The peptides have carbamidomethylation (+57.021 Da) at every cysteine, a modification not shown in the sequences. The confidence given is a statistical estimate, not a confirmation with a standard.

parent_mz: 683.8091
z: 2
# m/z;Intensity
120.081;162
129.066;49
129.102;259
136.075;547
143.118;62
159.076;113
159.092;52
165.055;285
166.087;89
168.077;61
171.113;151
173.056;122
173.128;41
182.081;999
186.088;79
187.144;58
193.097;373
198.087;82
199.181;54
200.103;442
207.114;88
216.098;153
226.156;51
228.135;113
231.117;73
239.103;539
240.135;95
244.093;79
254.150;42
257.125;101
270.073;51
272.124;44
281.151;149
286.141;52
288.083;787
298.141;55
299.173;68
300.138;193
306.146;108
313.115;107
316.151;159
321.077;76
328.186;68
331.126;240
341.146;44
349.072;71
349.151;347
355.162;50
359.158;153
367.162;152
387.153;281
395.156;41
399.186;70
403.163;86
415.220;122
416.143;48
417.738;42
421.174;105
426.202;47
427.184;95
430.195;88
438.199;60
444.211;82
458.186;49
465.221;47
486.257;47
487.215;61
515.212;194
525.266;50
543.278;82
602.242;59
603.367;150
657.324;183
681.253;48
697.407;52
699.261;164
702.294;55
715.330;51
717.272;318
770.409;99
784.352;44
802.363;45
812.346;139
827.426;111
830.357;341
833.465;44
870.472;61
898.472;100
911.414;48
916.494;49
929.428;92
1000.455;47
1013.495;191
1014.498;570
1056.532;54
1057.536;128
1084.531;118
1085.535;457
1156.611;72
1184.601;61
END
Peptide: DGDVQSDIVAQGY
Confidence: 0.99
Mods: none
Chemical formula: C57H87N15O24
Theoretical neutral mass: 1365.6048 Da
Share of listed intensity explained: 48%
Bond coverage: 11 of 12
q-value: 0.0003
Source protein: Isocitrate dehydrogenase [NADP] (idh-2, O17643)
Position in protein: 295-307
Protein's organism: Caenorhabditis elegans
Residues whose order the peaks leave open: D1-G2
Interpreted peaks: 182.081 is y1; 239.103 is y2; 367.162 is y3; 438.199 is y4; 173.056 is b2; 288.083 is b3; 387.153 is b4; 515.212 is b5; 602.242 is b6; 717.272 is b7; 830.357 is b8; 929.428 is b9; 1000.455 is b10; 349.151 is y3-18; 421.174 is y4-17; 270.073 is b3-18; 699.261 is b7-18; 812.346 is b8-18; 911.414 is b9-18; 359.158 is a4; 487.215 is a5; 802.363 is a8; 257.125 is int AQG; 272.124 is int GDV; 298.141 is int SDI-18; 299.173 is int VAQ; 313.115 is int QSD-18; 316.151 is int SDI; 328.186 is int DIV; 331.126 is int QSD; 415.220 is int SDIV; 430.195 is int DVQS; 444.211 is int QSDI; 136.075 is immonium Y

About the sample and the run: Source organism: Caenorhabditis elegans. Cleaved with chymotrypsin.